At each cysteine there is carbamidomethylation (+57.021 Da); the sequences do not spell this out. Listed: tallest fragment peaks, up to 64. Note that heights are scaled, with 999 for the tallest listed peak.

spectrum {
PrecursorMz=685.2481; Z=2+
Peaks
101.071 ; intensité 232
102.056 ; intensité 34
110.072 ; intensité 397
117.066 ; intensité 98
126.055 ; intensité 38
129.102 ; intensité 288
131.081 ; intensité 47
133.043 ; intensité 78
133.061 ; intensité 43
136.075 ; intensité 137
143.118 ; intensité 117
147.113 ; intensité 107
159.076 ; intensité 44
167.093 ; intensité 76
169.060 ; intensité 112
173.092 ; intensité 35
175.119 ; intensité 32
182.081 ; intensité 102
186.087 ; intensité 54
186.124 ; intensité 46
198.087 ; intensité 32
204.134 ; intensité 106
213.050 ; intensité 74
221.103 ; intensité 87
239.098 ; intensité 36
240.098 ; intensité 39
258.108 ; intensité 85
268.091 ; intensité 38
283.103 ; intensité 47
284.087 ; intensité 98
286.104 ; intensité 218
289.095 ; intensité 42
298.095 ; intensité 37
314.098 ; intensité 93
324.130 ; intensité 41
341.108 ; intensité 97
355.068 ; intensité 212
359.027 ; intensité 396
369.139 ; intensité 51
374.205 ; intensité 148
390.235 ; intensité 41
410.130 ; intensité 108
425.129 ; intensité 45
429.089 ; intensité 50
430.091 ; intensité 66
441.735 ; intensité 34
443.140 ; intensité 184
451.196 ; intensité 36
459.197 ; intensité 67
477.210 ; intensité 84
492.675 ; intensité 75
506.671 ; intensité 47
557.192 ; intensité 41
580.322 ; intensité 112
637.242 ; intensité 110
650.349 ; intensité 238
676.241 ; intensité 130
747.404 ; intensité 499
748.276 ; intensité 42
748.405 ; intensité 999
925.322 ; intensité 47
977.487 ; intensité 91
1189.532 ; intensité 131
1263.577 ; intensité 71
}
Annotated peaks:
| m/z | ion |
|---|---|
| 182.081 | y1 +Y |
| 239.098 | y2 +G |
| 477.210 | y4 +HT |
| 637.242 | y5 +C |
| 925.322 | y7 +CQ |
| 186.087 | b2 +QG |
| 459.197 | y4-H2O |
| 748.276 | y6-NH3 |
| 169.060 | b2-NH3 |
| 283.103 | b3-H2O |
| 284.087 | b3-NH3 |
| 341.108 | b4-NH3 |
| 506.671 | b9-H2O++ |
| 557.192 | b10-H2O++ |
| 101.071 | a1 |
| 676.241 | prec-H2O++ |
| 110.072 | imm. H |
| 133.043 | imm. C(cam) |
| 136.075 | imm. Y |
Best candidate: QGDGSCQCHTGY 99%
Molecular formula: C52H76N18O22S2; Calculated mass: 1368.4823 Da; Error: -0.5 ppm; Bond coverage: 6 of 11; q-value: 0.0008; From protein: Protein disulfide isomerase Creld2 (Creld2, Q9CYA0); Neutral mass: 1368.482 Da; Residues the ladder does not order: Q1-G2, D3-S5, C6-Q7, H9-T10

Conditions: Organism of origin: Mus musculus. Conditions of this sample: strain: NOD; material: pancreatic islets. The enzyme used for digestion was trypsin. Data were collected on timsTOF. These are deconvoluted peaks, so an ion of higher charge, the precursor included, can appear at its 1+ m/z.